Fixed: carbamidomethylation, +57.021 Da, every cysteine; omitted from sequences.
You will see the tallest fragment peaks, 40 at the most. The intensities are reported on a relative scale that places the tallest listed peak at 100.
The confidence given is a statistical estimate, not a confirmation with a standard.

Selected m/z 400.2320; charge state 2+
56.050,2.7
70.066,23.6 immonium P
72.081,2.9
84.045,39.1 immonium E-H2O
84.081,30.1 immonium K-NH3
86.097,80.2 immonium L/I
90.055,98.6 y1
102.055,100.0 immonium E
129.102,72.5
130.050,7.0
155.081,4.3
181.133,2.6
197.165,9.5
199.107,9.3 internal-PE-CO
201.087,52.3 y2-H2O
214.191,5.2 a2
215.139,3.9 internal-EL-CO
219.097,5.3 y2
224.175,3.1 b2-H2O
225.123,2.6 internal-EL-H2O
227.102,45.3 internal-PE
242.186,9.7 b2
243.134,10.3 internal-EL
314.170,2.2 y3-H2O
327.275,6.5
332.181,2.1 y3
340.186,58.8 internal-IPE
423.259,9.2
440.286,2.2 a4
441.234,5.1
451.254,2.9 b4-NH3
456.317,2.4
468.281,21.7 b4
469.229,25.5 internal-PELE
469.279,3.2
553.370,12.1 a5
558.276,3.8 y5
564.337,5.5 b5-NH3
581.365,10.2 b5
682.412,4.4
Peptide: KIPELEA
Confidence: very strong
Formula: C36H62N8O12
Theoretical neutral mass: 798.4487 Da
Precursor error: +0.9 ppm
Cleavages seen: 4 of 6
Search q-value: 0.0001
Protein: DegV domain-containing protein (RIL182_01630, C7G7Z9)
Residues: 285-291
Organism: Roseburia intestinalis
Precursor neutral mass: 798.449 Da
Order not shown by the fragments: K1-I2, P3-E4

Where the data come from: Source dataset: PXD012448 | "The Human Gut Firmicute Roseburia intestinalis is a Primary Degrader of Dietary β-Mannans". Taxonomy: Roseburia intestinalis L1-82. Mid-exponential cultures; bead-beating lysis, TCA precipitation, SDS-PAGE cut into five slices, in-gel tryptic digestion, C18 ZipTip desalting; nanoLC-MS/MS on Q Exactive; MaxQuant label-free quantification. Digest: trypsin. The spectra come from Q Exactive, and fragmentation was by HCD.